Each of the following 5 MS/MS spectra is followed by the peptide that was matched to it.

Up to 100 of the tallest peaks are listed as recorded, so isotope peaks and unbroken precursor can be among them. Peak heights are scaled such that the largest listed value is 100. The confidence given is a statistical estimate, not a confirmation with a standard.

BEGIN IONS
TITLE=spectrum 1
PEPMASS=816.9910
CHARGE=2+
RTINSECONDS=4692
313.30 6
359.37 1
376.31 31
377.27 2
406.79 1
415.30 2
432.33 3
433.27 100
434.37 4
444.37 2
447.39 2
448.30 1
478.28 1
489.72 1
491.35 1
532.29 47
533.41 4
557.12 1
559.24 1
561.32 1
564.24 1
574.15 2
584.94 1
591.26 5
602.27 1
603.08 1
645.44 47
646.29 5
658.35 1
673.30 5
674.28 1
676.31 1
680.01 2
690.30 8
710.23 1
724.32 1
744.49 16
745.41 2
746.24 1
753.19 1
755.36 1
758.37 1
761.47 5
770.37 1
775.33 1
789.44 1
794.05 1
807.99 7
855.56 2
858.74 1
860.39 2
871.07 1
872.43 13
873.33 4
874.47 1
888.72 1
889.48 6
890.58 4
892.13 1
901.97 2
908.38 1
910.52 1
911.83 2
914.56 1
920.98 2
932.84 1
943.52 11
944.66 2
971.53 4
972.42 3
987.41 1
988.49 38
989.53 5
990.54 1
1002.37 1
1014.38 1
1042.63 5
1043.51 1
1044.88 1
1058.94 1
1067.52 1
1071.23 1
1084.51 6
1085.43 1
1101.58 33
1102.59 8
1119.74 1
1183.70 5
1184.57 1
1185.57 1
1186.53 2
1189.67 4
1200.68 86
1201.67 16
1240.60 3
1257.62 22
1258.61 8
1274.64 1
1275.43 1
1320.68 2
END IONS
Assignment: NVVMFVAQVLVGK(tmt)
Confidence in the match: 99%
What each peak is:
- 376.31: y1
- 433.27: y2
- 532.29: y3
- 645.44: y4
- 744.49: y5
- 943.52: y7
- 1042.63: y8
- 1189.67: y9
- 1320.68: y10
- 313.30: b3
- 591.26: b5
- 690.30: b6
- 761.47: b7
- 889.48: b8
- 988.49: b9
- 1101.58: b10
- 1200.68: b11
- 1257.62: b12
- 415.30: y2-H2O
- 673.30: b6-NH3
- 971.53: b9-NH3
- 1084.51: b10-NH3
- 1183.70: b11-NH3
- 1240.60: b12-NH3
- 872.43: b8-NH3 or y6
- 807.99: parent-H2O++
- 377.27: y1 iso1
- 434.37: y2 iso1
- 533.41: y3 iso1
- 646.29: y4 iso1
- 674.28: b6-NH3 iso1
- 745.41: y5 iso1
- 890.58: b8 iso1
- 944.66: y7 iso1
- 972.42: b9-NH3 iso1
- 989.53: b9 iso1
- 1043.51: y8 iso1
- 1085.43: b10-NH3 iso1
- 1102.59: b10 iso1
- 1184.57: b11-NH3 iso1
- 1201.67: b11 iso1
- 1258.61: b12 iso1

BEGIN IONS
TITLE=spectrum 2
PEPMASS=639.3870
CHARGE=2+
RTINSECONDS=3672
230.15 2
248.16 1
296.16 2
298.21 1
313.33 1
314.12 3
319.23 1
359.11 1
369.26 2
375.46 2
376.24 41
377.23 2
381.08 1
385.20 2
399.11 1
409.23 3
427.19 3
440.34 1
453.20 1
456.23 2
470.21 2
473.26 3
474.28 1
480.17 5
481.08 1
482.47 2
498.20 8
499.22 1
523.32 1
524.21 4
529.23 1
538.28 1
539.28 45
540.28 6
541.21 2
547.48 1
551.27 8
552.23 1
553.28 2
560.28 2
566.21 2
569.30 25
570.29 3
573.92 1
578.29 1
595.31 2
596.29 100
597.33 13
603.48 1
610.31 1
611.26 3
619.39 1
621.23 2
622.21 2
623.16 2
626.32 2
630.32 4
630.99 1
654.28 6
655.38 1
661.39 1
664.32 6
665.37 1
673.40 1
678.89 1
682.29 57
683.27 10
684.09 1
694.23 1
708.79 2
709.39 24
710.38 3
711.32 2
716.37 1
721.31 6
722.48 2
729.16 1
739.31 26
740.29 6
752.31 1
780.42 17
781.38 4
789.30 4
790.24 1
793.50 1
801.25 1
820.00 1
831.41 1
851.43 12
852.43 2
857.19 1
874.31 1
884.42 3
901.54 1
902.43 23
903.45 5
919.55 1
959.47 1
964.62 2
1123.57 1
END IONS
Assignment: EALLAALGYK(tmt)
Confidence in the match: 99%
What each peak is:
- 376.24: y1
- 539.28: y2
- 596.29: y3
- 709.39: y4
- 780.42: y5
- 851.43: y6
- 314.12: b3
- 427.19: b4
- 498.20: b5
- 569.30: b6
- 682.29: b7
- 739.31: b8
- 902.43: b9
- 409.23: b4-H2O
- 480.17: b5-H2O
- 551.27: b6-H2O
- 664.32: b7-H2O
- 721.31: b8-H2O
- 884.42: b9-H2O
- 654.28: a7
- 630.32: parent-H2O++
- 377.23: y1 iso1
- 481.08: b5-H2O iso1
- 499.22: b5 iso1
- 540.28: y2 iso1
- 552.23: b6-H2O iso1
- 570.29: b6 iso1
- 597.33: y3 iso1
- 665.37: b7-H2O iso1
- 683.27: b7 iso1
- 710.38: y4 iso1
- 722.48: b8-H2O iso1
- 740.29: b8 iso1
- 781.38: y5 iso1
- 852.43: y6 iso1
- 903.45: b9 iso1

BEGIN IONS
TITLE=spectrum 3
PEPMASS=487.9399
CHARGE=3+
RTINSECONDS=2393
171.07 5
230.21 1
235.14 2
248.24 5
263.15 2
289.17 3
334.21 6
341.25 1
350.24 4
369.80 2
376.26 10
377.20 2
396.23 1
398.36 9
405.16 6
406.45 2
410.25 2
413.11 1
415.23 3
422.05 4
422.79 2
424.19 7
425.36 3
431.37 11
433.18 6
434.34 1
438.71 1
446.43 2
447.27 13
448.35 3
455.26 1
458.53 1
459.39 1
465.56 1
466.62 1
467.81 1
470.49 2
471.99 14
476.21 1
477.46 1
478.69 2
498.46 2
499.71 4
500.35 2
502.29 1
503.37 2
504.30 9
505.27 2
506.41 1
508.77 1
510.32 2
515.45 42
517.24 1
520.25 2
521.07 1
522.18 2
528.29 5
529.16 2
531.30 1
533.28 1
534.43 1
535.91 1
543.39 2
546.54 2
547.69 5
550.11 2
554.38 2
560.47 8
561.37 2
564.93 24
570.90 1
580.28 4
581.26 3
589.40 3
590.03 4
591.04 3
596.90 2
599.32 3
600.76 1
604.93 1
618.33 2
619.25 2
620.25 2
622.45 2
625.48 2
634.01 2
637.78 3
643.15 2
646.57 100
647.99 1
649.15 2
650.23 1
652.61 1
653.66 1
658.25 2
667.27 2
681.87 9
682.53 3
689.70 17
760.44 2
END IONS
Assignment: VAYVSFGPHAGK(tmt)
Confidence in the match: 99%
What each peak is:
- 376.26: y1
- 504.30: y3
- 398.36: y6++
- 471.99: y7++
- 564.93: y9++
- 646.57: y10++
- 431.37: y10+++
- 681.87: y11++
- 171.07: b2
- 520.25: b5
- 515.45: y8++ or b10++
- 377.20: y1 iso1
- 505.27: y3 iso1

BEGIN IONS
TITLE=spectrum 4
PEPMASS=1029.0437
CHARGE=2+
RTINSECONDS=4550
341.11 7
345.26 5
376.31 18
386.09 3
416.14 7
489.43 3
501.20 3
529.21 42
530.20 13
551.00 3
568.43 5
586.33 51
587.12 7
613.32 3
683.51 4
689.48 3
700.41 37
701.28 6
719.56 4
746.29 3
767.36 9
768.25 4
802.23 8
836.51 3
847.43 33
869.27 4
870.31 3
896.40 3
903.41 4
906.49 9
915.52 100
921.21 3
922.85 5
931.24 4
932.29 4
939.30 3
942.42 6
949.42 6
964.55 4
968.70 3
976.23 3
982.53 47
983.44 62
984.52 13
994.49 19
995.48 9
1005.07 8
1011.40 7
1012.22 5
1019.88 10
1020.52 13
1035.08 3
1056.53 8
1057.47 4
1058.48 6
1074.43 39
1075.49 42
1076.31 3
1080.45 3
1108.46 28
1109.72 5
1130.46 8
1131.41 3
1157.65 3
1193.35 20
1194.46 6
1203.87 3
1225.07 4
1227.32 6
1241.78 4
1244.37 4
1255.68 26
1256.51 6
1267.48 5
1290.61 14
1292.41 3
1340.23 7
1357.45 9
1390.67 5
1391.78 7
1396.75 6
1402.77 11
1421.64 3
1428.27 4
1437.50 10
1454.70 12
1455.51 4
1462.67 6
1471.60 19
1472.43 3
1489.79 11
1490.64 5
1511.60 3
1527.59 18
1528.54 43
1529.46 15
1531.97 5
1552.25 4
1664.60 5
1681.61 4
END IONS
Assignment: QVPNESFFNFFNPLK(tmt)
Confidence in the match: 99%
What each peak is:
- 376.31: y1
- 489.43: y2
- 586.33: y3
- 700.41: y4
- 847.43: y5
- 994.49: y6
- 1108.46: y7
- 1255.68: y8
- 1402.77: y9
- 1489.79: y10
- 915.52: y13++
- 949.42: b8
- 1357.45: b11
- 1471.60: b12
- 906.49: y13-H2O++
- 932.29: b8-NH3
- 1454.70: b12-NH3
- 1019.88: parent-H2O++
- 701.28: y4 iso1
- 995.48: y6 iso1
- 1256.51: y8 iso1
- 1455.51: b12-NH3 iso1
- 1472.43: b12 iso1
- 1490.64: y10 iso1

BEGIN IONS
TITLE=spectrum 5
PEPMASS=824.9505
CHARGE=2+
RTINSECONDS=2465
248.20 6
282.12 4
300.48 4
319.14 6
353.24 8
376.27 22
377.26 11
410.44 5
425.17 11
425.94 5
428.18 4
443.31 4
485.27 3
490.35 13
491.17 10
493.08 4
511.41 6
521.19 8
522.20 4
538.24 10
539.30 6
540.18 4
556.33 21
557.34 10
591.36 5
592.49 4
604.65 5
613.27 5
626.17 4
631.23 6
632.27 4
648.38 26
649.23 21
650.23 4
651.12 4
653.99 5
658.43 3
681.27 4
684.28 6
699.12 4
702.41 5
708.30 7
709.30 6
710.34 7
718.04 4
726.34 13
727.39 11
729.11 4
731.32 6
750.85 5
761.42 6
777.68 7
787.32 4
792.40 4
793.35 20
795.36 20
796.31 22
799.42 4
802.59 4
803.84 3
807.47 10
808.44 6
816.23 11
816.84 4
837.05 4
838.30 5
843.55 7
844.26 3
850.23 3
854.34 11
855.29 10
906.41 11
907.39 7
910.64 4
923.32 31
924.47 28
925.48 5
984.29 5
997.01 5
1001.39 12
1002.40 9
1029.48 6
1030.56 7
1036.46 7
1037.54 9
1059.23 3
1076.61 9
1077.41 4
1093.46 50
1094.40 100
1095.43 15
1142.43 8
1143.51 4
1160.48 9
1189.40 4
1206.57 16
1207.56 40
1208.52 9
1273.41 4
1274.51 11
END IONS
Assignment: AGQSVIGLQM(ox)GTNK(tmt)
Confidence in the match: 99%
What each peak is:
- 376.27: y1
- 490.35: y2
- 591.36: y3
- 648.38: y4
- 795.36: y5
- 923.32: y6
- 1036.46: y7
- 1093.46: y8
- 1206.57: y9
- 443.31: b5
- 556.33: b6
- 613.27: b7
- 726.34: b8
- 854.34: b9
- 1001.39: b10
- 1273.41: b13
- 906.41: y6-NH3
- 425.17: b5-H2O
- 538.24: b6-H2O
- 708.30: b8-H2O
- 1142.43: b12-NH3
- 907.39: y6-NH3 iso1
- 1002.40: b10 iso1
- 1143.51: b12-NH3 iso1

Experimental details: Organism: Homo sapiens. Biotin labelling of BioID2-DPR expressing HEK293T cells, streptavidin bead pull-down, on-bead trypsin digestion, C18 desalting, TMT labelling; 50 cm EASY-spray column, Orbitrap Fusion Lumos, MultiNotch MS3. Sample details: strain: HEK293T; material: cells; extract: streptavidin pull-down of biotinylated proteins; mixed conditions: BioID2 alone, BioID2-polyGP, -polyGA, -polyPA, -polyGR, -polyPR, pools. Enzymatic digestion was performed using trypsin. Run on Orbitrap Fusion Lumos, fragmented with CID. Fragment m/z values are accurate only to about 0.5.